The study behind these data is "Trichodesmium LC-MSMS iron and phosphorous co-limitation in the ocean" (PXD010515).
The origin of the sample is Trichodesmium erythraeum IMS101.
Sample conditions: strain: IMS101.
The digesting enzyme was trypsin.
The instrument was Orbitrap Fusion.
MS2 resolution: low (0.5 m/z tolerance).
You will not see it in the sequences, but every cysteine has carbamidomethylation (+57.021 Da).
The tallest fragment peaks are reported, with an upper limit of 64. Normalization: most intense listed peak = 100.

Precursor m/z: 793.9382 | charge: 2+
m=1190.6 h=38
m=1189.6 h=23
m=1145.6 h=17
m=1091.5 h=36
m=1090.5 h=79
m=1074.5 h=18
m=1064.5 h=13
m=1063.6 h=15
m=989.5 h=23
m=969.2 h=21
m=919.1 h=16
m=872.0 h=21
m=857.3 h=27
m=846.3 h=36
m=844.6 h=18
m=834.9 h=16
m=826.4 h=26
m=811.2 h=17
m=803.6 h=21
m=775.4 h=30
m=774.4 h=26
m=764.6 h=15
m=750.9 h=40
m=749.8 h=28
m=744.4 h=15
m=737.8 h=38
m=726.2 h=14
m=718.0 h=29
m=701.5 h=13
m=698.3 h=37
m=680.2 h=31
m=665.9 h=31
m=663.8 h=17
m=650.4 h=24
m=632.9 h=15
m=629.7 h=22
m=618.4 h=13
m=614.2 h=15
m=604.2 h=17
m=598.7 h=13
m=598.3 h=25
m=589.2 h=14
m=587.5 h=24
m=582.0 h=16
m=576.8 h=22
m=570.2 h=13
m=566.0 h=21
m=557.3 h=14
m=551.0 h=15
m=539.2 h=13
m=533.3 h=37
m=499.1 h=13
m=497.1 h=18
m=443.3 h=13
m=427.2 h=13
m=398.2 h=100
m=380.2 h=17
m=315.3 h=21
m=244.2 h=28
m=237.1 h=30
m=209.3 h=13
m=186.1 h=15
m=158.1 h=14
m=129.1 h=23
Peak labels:
698.3 y6
826.4 y7
989.5 y8
1090.5 y9
1189.6 y10
663.8 y11^2
398.2 b3
598.3 b5
380.2 b3-H2O
1091.5 y9+i
Candidates:
1. FIHVTYKPEVTPR [0.99]
Modified residues: none
Monoisotopic mass: 1585.8617 Da
Precursor error: +0.1 ppm
Bond coverage: 6 of 12
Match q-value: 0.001
From protein: Probable cytosol aminopeptidase (pepA, Q11A96)
Residues: 246-258
Organism: Trichodesmium erythraeum